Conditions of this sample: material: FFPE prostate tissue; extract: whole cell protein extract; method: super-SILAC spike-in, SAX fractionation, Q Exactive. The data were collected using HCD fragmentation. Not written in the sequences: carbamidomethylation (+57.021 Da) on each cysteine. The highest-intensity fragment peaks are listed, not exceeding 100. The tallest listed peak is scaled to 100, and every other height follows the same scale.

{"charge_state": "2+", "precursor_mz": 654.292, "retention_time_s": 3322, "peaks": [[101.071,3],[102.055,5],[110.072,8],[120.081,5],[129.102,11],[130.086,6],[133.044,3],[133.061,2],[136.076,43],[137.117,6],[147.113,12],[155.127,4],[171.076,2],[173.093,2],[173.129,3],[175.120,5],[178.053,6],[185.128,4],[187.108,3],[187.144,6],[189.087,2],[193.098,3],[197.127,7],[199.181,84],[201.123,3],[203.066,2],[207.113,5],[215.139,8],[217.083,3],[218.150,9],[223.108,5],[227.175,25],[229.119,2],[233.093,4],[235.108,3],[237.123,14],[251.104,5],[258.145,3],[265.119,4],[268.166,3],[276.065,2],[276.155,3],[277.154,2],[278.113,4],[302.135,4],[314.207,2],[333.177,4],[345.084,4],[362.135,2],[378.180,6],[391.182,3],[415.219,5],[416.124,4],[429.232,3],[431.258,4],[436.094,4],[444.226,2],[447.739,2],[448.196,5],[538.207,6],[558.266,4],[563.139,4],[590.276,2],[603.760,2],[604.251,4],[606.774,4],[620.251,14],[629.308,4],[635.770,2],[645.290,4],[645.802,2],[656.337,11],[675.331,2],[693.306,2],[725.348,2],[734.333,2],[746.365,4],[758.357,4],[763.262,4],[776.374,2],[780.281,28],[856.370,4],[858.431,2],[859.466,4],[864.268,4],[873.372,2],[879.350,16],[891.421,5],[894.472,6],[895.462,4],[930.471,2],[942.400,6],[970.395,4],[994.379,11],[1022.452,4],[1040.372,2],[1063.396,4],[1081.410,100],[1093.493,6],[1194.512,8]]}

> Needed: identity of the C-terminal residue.
K, that is, lysine.

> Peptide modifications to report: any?
No modification to report.

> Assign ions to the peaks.
147.113 (y(1)), 218.150 (y(2)), 333.177 (y(3)), 620.251 (y(6)), 780.281 (y(7)), 879.350 (y(8)), 994.379 (y(9)), 1081.410 (y(10)), 227.175 (b(2)), 314.207 (b(3)), 429.232 (b(4)), 129.102 (y(1)-18), 130.086 (y(1)-17), 201.123 (y(2)-17), 763.262 (y(7)-17), 1063.396 (y(10)-18), 199.181 (a(2)), 645.290 (p-18^2), 203.066 (int(SD)), 302.135 (int(SDV)), 415.219 (int(ISDV)), 133.044 (Imm-C(cam))

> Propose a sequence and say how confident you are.
  IISDVCGDDDAK (secure, 99%)

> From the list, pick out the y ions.
y1, y2, y3, y6, y7, y8, y9 and y10.

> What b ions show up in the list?
b2, b3 and b4.

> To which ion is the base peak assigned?
The ion y(10) gives the peak at m/z 1081.410; it corresponds to the last 10 residues (SDVCGDDDAK), charge 1+.

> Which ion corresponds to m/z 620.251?
At m/z 620.251 the ion is y(6), which denotes the last 6 residues (GDDDAK), charge 1+.